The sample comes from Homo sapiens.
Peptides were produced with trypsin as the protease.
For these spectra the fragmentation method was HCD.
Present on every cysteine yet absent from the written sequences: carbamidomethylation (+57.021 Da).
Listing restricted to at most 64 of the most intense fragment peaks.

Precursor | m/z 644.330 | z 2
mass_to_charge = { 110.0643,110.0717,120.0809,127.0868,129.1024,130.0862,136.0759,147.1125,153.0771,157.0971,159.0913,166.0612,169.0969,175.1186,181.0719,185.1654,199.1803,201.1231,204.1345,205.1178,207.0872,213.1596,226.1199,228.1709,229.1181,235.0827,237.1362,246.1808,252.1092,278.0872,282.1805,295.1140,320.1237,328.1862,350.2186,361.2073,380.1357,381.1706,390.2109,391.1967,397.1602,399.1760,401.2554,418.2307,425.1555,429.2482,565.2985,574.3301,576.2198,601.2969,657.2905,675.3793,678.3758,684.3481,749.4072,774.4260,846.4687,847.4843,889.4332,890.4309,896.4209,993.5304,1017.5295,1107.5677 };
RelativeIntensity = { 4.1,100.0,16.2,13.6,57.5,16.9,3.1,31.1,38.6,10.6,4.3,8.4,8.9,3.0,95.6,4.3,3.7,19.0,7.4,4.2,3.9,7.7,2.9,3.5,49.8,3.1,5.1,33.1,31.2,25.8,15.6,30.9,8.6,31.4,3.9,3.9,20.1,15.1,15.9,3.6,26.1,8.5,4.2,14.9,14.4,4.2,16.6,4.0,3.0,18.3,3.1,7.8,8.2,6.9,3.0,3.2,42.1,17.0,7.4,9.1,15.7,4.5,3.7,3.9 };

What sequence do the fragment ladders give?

Since the precursor at m/z 644.330 has charge 2+, its neutral mass is 1286.645 Da.

Here is the y series, read from the C-terminus and starting from water plus a proton (19.018):
y1 147.1125: +128.0947 = K
y2 246.1808: +99.0683 = V
y3 361.2073: +115.0265 = D
y4 418.2307: +57.0234 = G
y5 565.2985: +147.0678 = F
y6 678.3758: +113.0773 = L/I
y7 749.4072: +71.0314 = A
y8 846.4687: +97.0615 = P
y9 993.5304: +147.0617 = F
y10 1107.5677: +114.0373 = N
Remainder from the last y ion to MH+: 180.09 = H with the terminal +43.01

With a proton (1.007) as the starting point, the b ladder from the N-terminus reads:
b1 181.0719: +180.0646 = H with the terminal +43.01
b2 295.1140: +114.0421 = N

The peptide comes out as [Carbamyl]-HNFPALFGDVK, calculated mass 1286.641 Da. Note that the steps do not separate L from I.

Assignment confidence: 99%
Ions assigned:
110.0717  Imm-H
120.0809  Imm-F
129.1024  y1-H2O+
130.0862  y1-NH3+
147.1125  y1+
153.0771  a1+
169.0969  internal-PA
181.0719  b1+
228.1709  y2-H2O+
246.1808  y2+
278.0872  b2-NH3+
282.1805  internal-PAL
295.1140  b2+
320.1237  internal-FGD
361.2073  y3+
418.2307  y4+
425.1555  b3-NH3+
429.2482  internal-FPAL
565.2985  y5+
601.2969  internal-PALFGD
678.3758  y6+
749.4072  y7+
846.4687  y8+
993.5304  y9+
1107.5677  y10+